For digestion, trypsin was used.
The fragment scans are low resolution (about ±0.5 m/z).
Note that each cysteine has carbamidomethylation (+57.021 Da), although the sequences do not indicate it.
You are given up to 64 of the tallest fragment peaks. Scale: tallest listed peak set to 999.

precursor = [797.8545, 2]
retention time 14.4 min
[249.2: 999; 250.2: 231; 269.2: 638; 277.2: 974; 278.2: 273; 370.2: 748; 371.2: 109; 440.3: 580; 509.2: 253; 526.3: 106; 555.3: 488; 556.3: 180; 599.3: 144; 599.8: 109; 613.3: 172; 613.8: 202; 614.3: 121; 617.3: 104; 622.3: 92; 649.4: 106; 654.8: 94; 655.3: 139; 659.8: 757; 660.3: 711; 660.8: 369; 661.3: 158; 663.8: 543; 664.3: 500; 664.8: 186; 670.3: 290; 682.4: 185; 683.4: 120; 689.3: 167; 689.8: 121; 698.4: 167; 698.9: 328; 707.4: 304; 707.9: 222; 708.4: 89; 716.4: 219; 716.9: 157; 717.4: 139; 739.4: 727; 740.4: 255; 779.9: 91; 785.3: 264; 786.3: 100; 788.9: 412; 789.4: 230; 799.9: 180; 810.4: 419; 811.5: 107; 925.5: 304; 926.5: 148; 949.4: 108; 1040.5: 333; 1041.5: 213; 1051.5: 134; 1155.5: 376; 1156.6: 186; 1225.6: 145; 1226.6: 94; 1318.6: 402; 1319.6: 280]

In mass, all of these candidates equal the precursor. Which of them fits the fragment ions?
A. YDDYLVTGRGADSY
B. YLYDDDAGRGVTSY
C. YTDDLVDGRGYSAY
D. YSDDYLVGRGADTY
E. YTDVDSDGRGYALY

Choice B, YLYDDDAGRGVTSY. Matching the b and y ions to the spectrum gives 6 for A, 21 for B, 2 for C, 7 for D and 3 for E.

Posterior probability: 99%
Matched peaks:
249.2,a(2)
269.2,y(2)
277.2,b(2)
370.2,y(3)
371.2,y(3) isotope
440.3,b(3)
526.3,y(5)
555.3,b(4)
556.3,b(4) isotope
613.3,b(11)^2
659.8,y(12)^2
663.8,b(12)^2
670.3,b(5)
682.4,y(6)
707.4,b(13)^2 or y(13)-H2O^2
716.4,y(13)^2
739.4,y(7)
740.4,y(7) isotope
785.3,b(6)
786.3,b(6) isotope
788.9,prec-H2O^2
810.4,y(8)
811.5,y(8) isotope
925.5,y(9)
926.5,y(9) isotope
1040.5,y(10)
1041.5,y(10) isotope
1051.5,b(9)-H2O
1155.5,y(11)
1156.6,y(11) isotope
1225.6,b(11)
1226.6,b(11) isotope
1318.6,y(12)
1319.6,y(12) isotope